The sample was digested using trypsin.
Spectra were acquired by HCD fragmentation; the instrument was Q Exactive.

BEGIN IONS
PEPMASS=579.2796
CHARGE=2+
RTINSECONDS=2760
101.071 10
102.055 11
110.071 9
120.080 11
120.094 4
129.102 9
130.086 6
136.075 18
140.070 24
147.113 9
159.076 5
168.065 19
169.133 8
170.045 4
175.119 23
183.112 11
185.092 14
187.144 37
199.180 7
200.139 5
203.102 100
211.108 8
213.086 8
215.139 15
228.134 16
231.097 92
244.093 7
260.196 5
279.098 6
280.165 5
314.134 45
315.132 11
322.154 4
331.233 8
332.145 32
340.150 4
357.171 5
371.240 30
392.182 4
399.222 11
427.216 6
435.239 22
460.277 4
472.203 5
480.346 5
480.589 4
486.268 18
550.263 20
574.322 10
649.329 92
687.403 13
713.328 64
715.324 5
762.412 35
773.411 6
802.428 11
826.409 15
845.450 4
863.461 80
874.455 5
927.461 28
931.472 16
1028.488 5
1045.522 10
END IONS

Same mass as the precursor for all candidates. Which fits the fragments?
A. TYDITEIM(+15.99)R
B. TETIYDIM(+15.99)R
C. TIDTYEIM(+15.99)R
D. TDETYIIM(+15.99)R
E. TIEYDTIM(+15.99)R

B (TETIYDIM(+15.99)R).

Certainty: 0.99
Fragment assignments: 102.055 Imm-E, 136.075 Imm-Y, 175.119 y1, 187.144 int. TI-CO, 203.102 a2, 213.086 b2-H2O, 215.139 int. TI, 231.097 b2, 279.098 int. YD, 314.134 b3-H2O, 322.154 y2, 332.145 b3, 357.171 y5^2+, 371.240 y3-CH4SO, 392.182 int. IYD, 427.216 b4-H2O, 435.239 y3, 486.268 y4-CH4SO, 550.263 y4, 649.329 y5-CH4SO, 713.328 y5, 762.412 y6-CH4SO, 826.409 y6, 863.461 y7-CH4SO, 927.461 y7